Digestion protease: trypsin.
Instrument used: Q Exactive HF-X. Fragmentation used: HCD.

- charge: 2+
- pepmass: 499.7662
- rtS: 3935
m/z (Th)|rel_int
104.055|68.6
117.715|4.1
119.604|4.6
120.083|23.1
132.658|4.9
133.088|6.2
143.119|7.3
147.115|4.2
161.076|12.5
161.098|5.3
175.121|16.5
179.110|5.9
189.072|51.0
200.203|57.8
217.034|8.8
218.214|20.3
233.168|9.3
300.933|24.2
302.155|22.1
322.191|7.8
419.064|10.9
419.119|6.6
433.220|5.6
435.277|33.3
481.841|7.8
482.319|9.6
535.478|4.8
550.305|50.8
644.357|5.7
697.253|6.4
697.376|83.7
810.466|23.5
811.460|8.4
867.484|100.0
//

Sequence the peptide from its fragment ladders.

The precursor has m/z 499.7662 and charge 2+, which gives a neutral mass of 997.518 Da.

Take water plus a proton (19.018) as the start and read the y series from the C-terminus:
y1 175.121: +156.103 = R
y2 322.191: +147.070 = F
y3 435.277: +113.086 = L/I
y4 550.305: +115.028 = D
y5 697.376: +147.071 = F
y6 810.466: +113.090 = L/I
y7 867.484: +57.018 = G
Mass difference, last y ion to MH+: 131.04 = M

b series, N-terminal end first, starting from the mass of a proton (1.007):
b2 189.072: +188.065 = possibly G + M, or S + T
b3 302.155: +113.083 = L/I

The peptide matched here is MGLFDIFR; its mass is calculated as 997.506 Da. The steps do not tell L from I, so the letters chosen there are not shown by the ladders.

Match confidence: 0.99
Annotation: imm. M (104.055), imm. F (120.083), a2 (161.076), y1 (175.121), b2 (189.072), b3 (302.155), y2 (322.191), y3 (435.277), y4 (550.305), y5 (697.376), y6 (810.466), y7 (867.484)